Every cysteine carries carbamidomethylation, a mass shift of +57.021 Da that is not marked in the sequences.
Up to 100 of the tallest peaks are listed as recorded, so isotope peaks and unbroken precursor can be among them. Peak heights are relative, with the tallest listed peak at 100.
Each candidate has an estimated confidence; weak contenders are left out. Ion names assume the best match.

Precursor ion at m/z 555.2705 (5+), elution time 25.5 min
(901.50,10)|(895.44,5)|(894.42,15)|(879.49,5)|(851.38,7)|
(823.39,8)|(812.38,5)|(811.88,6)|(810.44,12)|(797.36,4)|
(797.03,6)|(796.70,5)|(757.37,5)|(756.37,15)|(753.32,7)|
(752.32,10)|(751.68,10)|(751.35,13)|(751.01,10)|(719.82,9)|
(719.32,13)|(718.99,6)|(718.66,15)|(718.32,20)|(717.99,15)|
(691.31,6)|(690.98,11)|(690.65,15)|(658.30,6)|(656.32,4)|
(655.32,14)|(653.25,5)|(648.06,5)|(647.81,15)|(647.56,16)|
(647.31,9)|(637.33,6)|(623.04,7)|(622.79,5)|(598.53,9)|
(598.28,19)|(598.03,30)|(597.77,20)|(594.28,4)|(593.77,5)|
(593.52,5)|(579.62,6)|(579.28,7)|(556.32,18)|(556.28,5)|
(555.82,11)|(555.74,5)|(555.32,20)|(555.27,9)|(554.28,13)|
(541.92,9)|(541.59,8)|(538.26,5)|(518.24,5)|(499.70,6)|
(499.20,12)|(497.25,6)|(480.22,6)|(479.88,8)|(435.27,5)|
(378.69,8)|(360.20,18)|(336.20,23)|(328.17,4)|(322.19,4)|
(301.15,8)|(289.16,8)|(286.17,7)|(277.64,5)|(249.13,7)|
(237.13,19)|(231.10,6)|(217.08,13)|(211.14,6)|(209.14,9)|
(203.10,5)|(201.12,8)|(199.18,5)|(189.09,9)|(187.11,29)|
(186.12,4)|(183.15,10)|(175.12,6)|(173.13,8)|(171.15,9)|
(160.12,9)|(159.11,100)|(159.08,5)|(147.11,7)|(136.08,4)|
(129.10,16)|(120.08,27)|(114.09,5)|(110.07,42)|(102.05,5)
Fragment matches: 175.12: y1, 289.16: y3, 360.20: y4, 497.25: y5, 249.13: y5²⁺, 277.64: y6²⁺, 655.32: y7, 328.17: y7²⁺, 756.37: y8, 378.69: y8²⁺, 593.77: y12²⁺, 479.88: y15³⁺, 811.88: y17²⁺, 541.59: y17³⁺, 579.28: y18³⁺, 717.99: y22³⁺, 751.01: y23³⁺, 796.70: y24³⁺, 187.11: b2, 286.17: b3, 159.11: a2, 336.20: int(VVH), 435.27: int(VVVH), 102.05: imm(E), 110.07: imm(H), 160.12: a2 13C, 480.22: y15³⁺ 13C, 541.92: y17³⁺ 13C, 579.62: y18³⁺ 13C, 594.28: y12²⁺ 13C, 656.32: y7 13C, 718.32: y22³⁺ 13C, 718.66: y22³⁺ 13C2, 718.99: y22³⁺ 13C3, 751.35: y23³⁺ 13C, 751.68: y23³⁺ 13C2, 757.37: y8 13C, 797.03: y24³⁺ 13C, 797.36: y24³⁺ 13C2, 812.38: y17²⁺ 13C
Candidates:
- SVVVHVGEDDLGKGGHDDSLTTGHAGGR, 99%
PTMs: none
Error: -2.2 ppm
Bond coverage: 16 of 27
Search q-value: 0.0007
Protein: Superoxide dismutase [Cu-Zn] (LOC116305326, A0A6P8IYQ1)
Neutral mass: 2771.316 Da
Order not fixed by the main ion series: S1-V2, G7-D10, G12-K13, G14-H16, D17-L20

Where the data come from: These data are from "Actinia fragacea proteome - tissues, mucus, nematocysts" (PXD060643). The sample derives from Actinia fragacea. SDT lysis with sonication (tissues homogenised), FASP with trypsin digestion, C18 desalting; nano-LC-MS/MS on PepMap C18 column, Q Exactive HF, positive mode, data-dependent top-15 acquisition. Sample conditions: extract: SDT buffer protein extract, trypsin digest. Digestion: trypsin. Instrument: Q Exactive HF; fragmentation: HCD.